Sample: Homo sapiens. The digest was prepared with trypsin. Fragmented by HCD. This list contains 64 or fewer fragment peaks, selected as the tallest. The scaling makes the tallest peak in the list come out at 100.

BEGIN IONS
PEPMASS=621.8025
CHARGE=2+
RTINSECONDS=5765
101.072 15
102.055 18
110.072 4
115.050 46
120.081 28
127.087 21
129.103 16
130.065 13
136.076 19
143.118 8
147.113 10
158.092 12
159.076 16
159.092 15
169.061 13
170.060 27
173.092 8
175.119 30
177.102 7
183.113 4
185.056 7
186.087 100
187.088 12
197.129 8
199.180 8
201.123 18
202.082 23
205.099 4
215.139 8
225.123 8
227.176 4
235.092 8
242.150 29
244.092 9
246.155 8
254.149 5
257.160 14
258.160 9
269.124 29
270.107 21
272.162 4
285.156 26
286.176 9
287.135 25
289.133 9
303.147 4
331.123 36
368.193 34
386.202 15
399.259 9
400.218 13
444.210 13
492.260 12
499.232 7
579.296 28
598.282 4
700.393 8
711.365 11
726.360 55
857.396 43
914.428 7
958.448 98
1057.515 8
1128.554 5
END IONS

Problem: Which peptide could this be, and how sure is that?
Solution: [Carbamyl]-AAVTMFSSVMR
P(correct): 99%

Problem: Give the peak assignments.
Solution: 115.050 = b1 | 120.081 = imm(F) | 158.092 = a2 | 175.119 = y1 | 183.113 = int(VT-H2O) | 186.087 = b2 | 201.123 = int(VT) | 254.149 = int(AVT-H2O) | 257.160 = a3 | 272.162 = int(AVT) | 285.156 = b3 | 289.133 = y2-NH3 | 368.193 = b4-H2O | 386.202 = b4 | 492.260 = y4 | 499.232 = b5-H2O | 579.296 = y5 | 726.360 = y6 | 857.396 = y7 | 958.448 = y8 | 1057.515 = y9 | 1128.554 = y10

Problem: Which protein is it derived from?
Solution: 17-beta-hydroxysteroid dehydrogenase type 2 (HSD17B2, P37059), residues 237 to 247.

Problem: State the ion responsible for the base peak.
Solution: You are looking at b2 at m/z 186.087, which corresponds to the first 2 residues (AA), charge 1+.

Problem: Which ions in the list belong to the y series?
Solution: y1, y4, y5, y6, y7, y8, y9 and y10.